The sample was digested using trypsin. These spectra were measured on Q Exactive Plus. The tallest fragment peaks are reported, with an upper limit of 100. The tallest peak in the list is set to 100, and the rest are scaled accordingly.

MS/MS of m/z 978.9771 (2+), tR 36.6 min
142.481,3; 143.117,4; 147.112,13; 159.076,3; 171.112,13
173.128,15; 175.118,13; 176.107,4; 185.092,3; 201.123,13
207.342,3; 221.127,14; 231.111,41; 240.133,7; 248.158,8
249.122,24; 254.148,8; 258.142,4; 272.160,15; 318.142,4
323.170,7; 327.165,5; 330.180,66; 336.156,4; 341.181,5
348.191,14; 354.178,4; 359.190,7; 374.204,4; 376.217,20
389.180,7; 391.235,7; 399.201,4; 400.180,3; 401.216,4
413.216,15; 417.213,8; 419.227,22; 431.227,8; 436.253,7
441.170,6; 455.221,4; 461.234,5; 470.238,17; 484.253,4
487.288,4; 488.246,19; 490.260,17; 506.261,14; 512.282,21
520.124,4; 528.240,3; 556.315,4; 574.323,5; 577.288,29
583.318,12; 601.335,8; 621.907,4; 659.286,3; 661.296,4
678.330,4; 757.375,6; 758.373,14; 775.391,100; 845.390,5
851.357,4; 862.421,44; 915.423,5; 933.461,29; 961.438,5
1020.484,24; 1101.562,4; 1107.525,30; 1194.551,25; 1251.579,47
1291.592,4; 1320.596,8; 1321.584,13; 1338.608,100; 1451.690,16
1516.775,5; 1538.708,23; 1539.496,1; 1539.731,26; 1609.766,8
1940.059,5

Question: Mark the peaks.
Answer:
143.117	int. VA-CO
147.112	y1
159.076	int. AS
171.112	int. VA
173.128	int. TV-CO
185.092	int. SP
201.123	int. TV
221.127	a2
231.111	b2-H2O
240.133	int. VAS-H2O
248.158	y2
249.122	b2
254.148	int. TVA-H2O
258.142	int. VAS
272.160	int. TVA
330.180	b3-H2O
348.191	b3
359.190	y4-NH3
376.217	y4
391.235	a4
400.180	int. PTSN
401.216	b4-H2O
419.227	b4
488.246	b5-H2O
490.260	y5
506.261	b5
528.240	int. PTSNGA
577.288	y6
601.335	b6-H2O
661.296	y15-NH3^2+
678.330	y7
757.375	y8-H2O
758.373	y8-NH3
775.391	y8
845.390	y9-NH3
862.421	y9
933.461	y10
1020.484	y11
1107.525	y12
1194.551	y13
1251.579	y14
1320.596	y15-H2O
1321.584	y15-NH3
1338.608	y15
1451.690	y16
1538.708	y17
1609.766	y18

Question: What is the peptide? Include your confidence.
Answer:
* FTVASISGSSSASPTSNGATK	0.99

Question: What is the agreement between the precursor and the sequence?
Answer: The m/z should be 978.9791 in theory, so the error is -2.0 ppm.

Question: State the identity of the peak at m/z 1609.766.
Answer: m/z 1609.766 represents y18, namely the last 18 residues (ASISGSSSASPTSNGATK), charge 1+.

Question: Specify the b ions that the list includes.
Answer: b2, b3, b4 and b5.

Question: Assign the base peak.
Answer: The annotation at m/z 1338.608 is y15, which stands for the last 15 residues (SGSSSASPTSNGATK), charge 1+.